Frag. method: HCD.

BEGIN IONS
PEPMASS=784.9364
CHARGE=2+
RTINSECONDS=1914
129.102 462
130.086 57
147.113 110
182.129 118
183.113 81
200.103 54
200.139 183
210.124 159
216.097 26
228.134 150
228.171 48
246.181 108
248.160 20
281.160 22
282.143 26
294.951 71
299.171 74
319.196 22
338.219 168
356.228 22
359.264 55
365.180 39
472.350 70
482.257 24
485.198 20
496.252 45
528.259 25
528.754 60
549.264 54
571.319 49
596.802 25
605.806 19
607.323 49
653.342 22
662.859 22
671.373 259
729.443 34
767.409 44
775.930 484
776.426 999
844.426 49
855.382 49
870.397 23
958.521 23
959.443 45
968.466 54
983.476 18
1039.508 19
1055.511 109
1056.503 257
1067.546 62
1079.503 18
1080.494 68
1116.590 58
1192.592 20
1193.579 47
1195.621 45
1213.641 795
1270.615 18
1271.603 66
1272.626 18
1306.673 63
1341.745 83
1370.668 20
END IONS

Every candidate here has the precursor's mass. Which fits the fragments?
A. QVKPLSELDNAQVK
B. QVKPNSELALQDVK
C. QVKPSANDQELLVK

The answer is C.

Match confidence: 0.99
Peak identities: 776.426 [parent-NH3++]; 1213.641 [y11+]; 775.930 [parent-H2O++]; 129.102 [y1-H2O+]; 671.373 [y12++]; 200.139 [a2+]; 338.219 [b3-H2O+]; 210.124 [b2-H2O+]; 228.134 [b2+]; 147.113 [y1+]; 246.181 [y2+]; 1341.745 [y12+]; 472.350 [y4+]; 1080.494 [b10-NH3+]; 1306.673 [b12-NH3+]; 1116.590 [y10+]; 130.086 [y1-NH3+]; 359.264 [y3+]; 549.264 [b10++]; 607.323 [y11++]; 228.171 [y2-H2O+]; 1193.579 [b11-NH3+]; 1195.621 [y11-H2O+]; 729.443 [y6+]; 596.802 [b11-H2O++]; 958.521 [y8+]; 662.859 [y12-NH3++]; 356.228 [b3+]; 653.342 [b12-H2O++]; 1192.592 [b11-H2O+]; 485.198 [int(PSAND)]; 605.806 [b11++]; 1079.503 [b10-H2O+]